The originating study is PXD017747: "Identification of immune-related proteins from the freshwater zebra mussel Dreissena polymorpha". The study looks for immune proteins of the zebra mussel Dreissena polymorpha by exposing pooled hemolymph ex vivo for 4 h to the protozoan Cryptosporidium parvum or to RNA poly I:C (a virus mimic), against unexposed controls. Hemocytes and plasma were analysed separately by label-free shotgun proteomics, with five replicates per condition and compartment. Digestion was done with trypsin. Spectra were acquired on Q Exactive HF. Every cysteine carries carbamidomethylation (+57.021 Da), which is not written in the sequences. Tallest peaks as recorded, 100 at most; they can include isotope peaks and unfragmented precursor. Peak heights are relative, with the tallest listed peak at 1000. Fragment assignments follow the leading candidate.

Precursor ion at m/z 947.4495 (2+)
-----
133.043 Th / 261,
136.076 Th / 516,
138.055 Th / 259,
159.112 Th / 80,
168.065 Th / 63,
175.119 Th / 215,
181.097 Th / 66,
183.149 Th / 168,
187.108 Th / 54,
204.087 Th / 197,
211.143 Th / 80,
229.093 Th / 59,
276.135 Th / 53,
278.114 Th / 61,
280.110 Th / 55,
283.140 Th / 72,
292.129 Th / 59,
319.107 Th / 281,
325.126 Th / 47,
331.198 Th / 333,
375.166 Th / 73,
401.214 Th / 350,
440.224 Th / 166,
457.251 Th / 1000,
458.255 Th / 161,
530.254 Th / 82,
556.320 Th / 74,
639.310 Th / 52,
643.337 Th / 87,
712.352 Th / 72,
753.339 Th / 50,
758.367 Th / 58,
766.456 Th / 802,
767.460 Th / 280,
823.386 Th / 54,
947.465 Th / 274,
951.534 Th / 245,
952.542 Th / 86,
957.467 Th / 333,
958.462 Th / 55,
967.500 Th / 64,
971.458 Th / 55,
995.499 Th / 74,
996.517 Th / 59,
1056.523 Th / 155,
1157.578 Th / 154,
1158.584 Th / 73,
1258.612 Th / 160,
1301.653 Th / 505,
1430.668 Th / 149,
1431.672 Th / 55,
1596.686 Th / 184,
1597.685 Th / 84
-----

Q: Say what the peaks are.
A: 175.12 -> y1 +R; 401.21 -> y3 +PE; 530.25 -> y4 +E; 643.34 -> y5 +L; 758.37 -> y6 +D; 957.47 -> y8 +AQ; 1056.52 -> y9 +V; 1157.58 -> y10 +T; 1258.61 -> y11 +T; 1430.67 -> y13 +GD; 187.11 -> b2 +SV; 159.11 -> a2; 136.08 -> imm Y; 958.46 -> y8 isotope; 1158.58 -> y10 isotope; 1431.67 -> y13 isotope

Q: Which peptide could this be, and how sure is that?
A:
- SVYNGDTTVAQDLEPER	99%

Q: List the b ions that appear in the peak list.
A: b2.

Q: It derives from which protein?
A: Choice-of-anchor I domain-containing protein (DPMN_115199, A0A9D4QSF2), residues 228 to 244.

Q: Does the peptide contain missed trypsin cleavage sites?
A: Zero missed sites.